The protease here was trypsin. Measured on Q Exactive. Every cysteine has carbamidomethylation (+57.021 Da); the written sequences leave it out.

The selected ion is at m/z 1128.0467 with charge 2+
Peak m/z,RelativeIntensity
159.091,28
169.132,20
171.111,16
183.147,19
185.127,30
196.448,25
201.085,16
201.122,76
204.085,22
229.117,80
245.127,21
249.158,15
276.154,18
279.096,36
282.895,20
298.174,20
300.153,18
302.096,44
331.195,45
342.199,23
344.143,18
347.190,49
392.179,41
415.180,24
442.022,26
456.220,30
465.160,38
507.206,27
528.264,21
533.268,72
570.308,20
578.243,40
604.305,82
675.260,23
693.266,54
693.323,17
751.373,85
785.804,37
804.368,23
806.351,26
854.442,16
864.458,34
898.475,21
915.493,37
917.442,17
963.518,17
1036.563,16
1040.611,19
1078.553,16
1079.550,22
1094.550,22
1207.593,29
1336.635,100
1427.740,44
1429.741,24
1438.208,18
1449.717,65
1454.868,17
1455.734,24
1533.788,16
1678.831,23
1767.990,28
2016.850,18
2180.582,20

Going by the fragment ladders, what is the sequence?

Precursor at m/z 1128.0467 and 2+, hence neutral mass 2254.079 Da.

y ladder, read from the C-terminal end, beginning with water plus a proton (19.018):
y2 276.154: +257.136 = perhaps A + W, or E + K, or R + T (order unknown)
y3 347.190: +71.036 = A
y4 533.268: +186.078 = W
y5 604.305: +71.037 = A
y6 751.373: +147.068 = F
y7 864.458: +113.085 = L/I
y8 963.518: +99.060 = V
y9 1078.553: +115.035 = D
y10 1207.593: +129.040 = E
y11 1336.635: +129.042 = E
y12 1449.717: +113.082 = L/I
Gap from the last y ion to MH+: 805.37 = an unresolved gap

b-ion series, N-terminus onward, starting at 1.007 (a proton):
b2 229.117: +228.110 = perhaps D + L/I, or E + V, or M + P (order unknown)
b3 392.179: +163.062 = Y
b4 507.206: +115.027 = D
b5 578.243: +71.037 = A
b6 693.266: +115.023 = D
b7 806.351: +113.085 = L/I

So far the sequence reads [gap 228.110]YDADLLEEDVLFAWA[gap 257.136], with masses in place of the unread parts. L stands for leucine or isoleucine, which have the same mass.

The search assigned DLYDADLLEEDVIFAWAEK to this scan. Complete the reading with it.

- DL: calculated 228.111, observed 228.110
- EK: calculated 257.138, observed 257.136
Whole peptide: calculated 2254.068 Da, measured 2254.079.

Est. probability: 0.99
Assignments:
imm. W: 159.091
internal AE: 201.085
a2: 201.122
b2: 229.117
y2: 276.154
internal YD: 279.096
internal ADL: 300.153
internal DAD: 302.096
internal DLL: 342.199
internal EDV: 344.143
y3: 347.190
b3: 392.179
internal DADL: 415.180
internal YDAD: 465.160
b4: 507.206
y4: 533.268
b5: 578.243
y5: 604.305
b6-H2O: 675.260
b6: 693.266
y6: 751.373
b7: 806.351
y7: 864.458
y8: 963.518
y9: 1078.553
y10: 1207.593
y11: 1336.635
y12: 1449.717